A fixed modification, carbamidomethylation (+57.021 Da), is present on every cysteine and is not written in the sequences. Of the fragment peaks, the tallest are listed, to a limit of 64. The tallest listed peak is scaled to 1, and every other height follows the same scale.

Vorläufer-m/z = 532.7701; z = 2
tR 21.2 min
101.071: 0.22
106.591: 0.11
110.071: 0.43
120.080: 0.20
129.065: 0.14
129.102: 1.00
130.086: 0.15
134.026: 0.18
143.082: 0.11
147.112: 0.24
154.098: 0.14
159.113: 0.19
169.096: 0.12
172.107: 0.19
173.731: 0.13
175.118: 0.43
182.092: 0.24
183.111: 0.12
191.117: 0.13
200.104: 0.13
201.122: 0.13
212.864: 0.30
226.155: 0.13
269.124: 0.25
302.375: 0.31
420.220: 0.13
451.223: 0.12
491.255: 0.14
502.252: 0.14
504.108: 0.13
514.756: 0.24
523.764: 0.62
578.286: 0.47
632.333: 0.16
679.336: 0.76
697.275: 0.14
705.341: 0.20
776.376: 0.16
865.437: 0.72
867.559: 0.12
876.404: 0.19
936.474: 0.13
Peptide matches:
  QASVTSAASSR, 0.99
Mods: none | Chemical formula: C41H73N15O18 | Theoretical neutral mass: 1063.5258 Da | Precursor error: -0.1 ppm | Matched intensity: 47% | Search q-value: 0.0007 | Neutral mass: 1063.526 Da | Order taken from the database: S3-V4, A8-S10
Interpreted peaks: [(175.12, "y1"), (420.22, "y4"), (491.26, "y5"), (578.29, "y6"), (679.34, "y7"), (865.44, "y9"), (936.47, "y10"), (200.10, "b2"), (182.09, "b2-H2O"), (269.12, "b3-H2O"), (101.07, "a1"), (172.11, "a2"), (523.76, "p-H2O(2+)"), (143.08, "int. AA"), (183.11, "int. VT-H2O"), (201.12, "int. VT")]

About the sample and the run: The study covers Mus musculus and Rattus norvegicus. Recorded for this sample: material: brain membrane fraction; treatment: none (input membranes); method: Q Exactive HF-X, HCD top25. Digestion: trypsin. Frag. method: HCD.